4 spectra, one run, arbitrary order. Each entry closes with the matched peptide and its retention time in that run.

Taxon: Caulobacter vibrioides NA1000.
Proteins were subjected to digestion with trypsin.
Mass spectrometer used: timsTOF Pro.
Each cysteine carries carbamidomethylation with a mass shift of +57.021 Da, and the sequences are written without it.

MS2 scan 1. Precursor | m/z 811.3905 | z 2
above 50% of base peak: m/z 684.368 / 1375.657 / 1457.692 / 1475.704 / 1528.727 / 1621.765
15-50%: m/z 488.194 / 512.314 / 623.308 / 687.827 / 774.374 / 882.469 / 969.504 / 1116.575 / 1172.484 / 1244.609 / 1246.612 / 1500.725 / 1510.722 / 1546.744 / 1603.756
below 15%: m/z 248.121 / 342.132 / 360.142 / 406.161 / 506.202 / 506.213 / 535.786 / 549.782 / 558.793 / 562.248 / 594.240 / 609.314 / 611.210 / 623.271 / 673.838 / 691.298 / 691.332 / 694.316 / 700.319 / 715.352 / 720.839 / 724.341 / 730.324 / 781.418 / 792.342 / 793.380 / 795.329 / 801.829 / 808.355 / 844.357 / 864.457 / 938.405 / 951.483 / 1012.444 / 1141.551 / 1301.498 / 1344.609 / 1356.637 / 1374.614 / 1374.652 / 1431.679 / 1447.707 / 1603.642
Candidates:
* LRLEGDPTSFEETAG: almost certain, 99%
Fragment assignments: y(3) (248.121), y(5) (506.213), y(9) (938.405), b(4) (512.314), b(6) (684.368), b(7) (781.418), b(8) (882.469), b(9) (969.504), b(10) (1116.575), b(10)^2 (558.793), b(11)^2 (623.308), b(12) (1374.652), b(12)^2 (687.827), b(13) (1475.704), b(14) (1546.744), y(5)-18 (488.194), b(8)-18 (864.457), b(9)-18 (951.483), b(10)-18^2 (549.782), b(12)-18 (1356.637), b(13)-18 (1457.692), b(14)-18 (1528.727), a(13) (1447.707), p (1621.765), internal EET-18 (342.132), internal EET (360.142), internal FEE (406.161), internal PTSFE (562.248), internal PTSFEE (691.298)
tR = 33.7 min

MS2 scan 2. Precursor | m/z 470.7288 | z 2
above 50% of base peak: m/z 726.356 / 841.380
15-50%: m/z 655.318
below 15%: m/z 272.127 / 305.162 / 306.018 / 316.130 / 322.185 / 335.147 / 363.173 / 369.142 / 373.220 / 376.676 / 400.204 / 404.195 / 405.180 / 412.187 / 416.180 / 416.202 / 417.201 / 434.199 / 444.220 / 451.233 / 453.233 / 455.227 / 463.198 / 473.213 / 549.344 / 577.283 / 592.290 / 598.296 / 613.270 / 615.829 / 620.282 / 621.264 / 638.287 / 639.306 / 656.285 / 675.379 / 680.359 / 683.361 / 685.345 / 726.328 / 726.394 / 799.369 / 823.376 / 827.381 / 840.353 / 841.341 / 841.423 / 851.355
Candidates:
* VDAGFEFR: almost certain, 99%
Fragment assignments: y(2) (322.185), y(3) (451.233), y(4) (598.296), y(5) (655.318), y(6) (726.356), y(7) (841.380), y(2)-17 (305.162), y(3)-17 (434.199), y(5)-17 (638.287), y(7)-18 (823.376), y(7)-18^2 (412.187)
tR = 30.5 min

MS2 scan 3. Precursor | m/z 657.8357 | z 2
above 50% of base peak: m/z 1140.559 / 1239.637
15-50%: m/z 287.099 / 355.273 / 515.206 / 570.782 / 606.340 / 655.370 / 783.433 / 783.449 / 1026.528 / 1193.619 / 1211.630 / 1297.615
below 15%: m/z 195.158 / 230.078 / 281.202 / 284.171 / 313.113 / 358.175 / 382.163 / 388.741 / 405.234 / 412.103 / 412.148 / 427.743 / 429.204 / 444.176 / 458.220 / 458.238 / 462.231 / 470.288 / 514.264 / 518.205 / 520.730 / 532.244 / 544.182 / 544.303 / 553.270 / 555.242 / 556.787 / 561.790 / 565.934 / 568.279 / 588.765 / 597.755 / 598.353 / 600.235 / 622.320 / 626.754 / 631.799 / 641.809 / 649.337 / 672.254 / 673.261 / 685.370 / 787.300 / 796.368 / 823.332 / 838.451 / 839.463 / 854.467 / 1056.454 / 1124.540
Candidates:
* KLLDQGQAGDNVG: almost certain, 99%
Fragment assignments: y(6) (532.244), b(3) (355.273), b(4) (470.288), b(5) (598.353), b(6) (655.370), b(7) (783.433), b(8) (854.467), b(8)^2 (427.743), b(10) (1026.528), b(11) (1140.559), b(11)^2 (570.782), b(12) (1239.637), y(5)-17 (444.176), y(6)-17 (515.206), y(11)-17 (1056.454), b(11)-18^2 (561.790), a(12) (1211.630), internal DN (230.078), internal GDN (287.099)
tR = 19.7 min

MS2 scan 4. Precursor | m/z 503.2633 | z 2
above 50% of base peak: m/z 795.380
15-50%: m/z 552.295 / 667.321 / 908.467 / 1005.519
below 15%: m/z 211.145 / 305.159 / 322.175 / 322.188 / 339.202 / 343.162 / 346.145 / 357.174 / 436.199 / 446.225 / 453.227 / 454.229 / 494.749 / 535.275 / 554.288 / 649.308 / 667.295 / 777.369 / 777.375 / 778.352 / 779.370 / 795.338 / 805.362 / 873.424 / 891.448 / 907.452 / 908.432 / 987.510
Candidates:
* PIQDVMFR: almost certain, 99%
Fragment assignments: y(2) (322.188), y(3) (453.227), y(4) (552.295), y(5) (667.321), y(6) (795.380), y(7) (908.467), b(2) (211.145), b(3) (339.202), b(4) (454.229), y(2)-17 (305.159), y(3)-17 (436.199), y(4)-17 (535.275), y(5)-18 (649.308), y(6)-18 (777.369), y(6)-17 (778.352), y(7)-17 (891.448), y(7)-17^2 (446.225), b(3)-17 (322.175), p-17^2 (494.749), p (1005.519), internal QDV (343.162), internal DVM (346.145), internal IQD (357.174)
tR = 33.6 min